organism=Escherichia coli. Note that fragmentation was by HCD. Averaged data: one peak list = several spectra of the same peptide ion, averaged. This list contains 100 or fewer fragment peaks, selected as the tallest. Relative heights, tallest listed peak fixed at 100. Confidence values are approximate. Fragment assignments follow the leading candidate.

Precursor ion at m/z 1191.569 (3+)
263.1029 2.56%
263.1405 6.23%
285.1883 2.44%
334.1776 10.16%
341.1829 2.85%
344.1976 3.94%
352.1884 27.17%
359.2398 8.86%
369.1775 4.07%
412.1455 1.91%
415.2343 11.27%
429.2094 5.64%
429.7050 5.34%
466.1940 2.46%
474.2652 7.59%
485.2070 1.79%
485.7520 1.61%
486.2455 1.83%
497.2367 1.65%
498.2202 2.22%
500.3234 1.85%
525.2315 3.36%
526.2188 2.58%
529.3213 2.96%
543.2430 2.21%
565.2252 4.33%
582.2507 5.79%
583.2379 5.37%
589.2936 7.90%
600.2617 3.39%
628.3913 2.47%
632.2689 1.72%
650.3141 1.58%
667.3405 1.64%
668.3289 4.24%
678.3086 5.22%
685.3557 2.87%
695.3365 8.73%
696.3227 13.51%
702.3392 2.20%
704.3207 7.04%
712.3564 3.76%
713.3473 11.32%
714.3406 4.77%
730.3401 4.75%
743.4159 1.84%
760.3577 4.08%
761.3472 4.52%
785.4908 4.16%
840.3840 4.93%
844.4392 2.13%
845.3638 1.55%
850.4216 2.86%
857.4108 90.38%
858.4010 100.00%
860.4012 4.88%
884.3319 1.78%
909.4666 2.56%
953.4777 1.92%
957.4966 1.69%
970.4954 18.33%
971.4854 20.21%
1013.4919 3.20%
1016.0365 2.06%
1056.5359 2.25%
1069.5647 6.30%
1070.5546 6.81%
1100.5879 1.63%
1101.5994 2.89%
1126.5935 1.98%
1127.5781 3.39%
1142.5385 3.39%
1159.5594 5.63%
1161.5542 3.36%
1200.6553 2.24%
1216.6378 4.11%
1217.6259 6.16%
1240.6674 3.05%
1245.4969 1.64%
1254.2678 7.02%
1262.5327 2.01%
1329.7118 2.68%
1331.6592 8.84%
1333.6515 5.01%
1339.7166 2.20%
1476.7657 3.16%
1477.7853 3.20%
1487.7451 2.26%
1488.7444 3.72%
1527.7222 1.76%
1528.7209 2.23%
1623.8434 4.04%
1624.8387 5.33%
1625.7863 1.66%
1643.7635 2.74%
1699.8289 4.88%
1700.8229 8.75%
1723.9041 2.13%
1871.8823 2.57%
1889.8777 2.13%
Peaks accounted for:
y8	858.40
y9	971.49
b7-NH3	696.32
b7	713.35
int PVFA	415.23
y3	359.24
y16	1700.82
b7-H2O	695.34
y5	589.29
y4	474.27
y6	704.32
y10	1070.55
y11	1217.63
b6-H2O	582.25
b6-NH3	583.24
y8(2+)	429.71
y8-H2O	840.38
b7 isotope	714.34
y7	761.35
int PDGV	369.18
int PVF	344.20
y14	1488.74
b6	600.26
b11	1127.58
b5-H2O	525.23
b12	1240.67
a7	685.36
b5-NH3	526.22
b9	909.47
int DF	263.10
b10	1056.54
b5	543.24
b13	1339.72
y9-H2O	953.48
b4-H2O	412.15
y9(2+)	486.25
ID: EAN[+0.9840]NLGIPVFAIVDTN[+0.9840]SDPDGVDFVIPGN[+0.9840]DDAIR (medium); else EANN[+0.9840]LGIPVFAIVDTN[+0.9840]SDPDGVDFVIPGN[+0.9840]DDAIR (very low)
Too few site-determining ions to place the modification firmly.
From protein: Small ribosomal subunit protein uS2 (rpsB, P0A7V0); Position in protein: 175-208; Protein's organism: Escherichia coli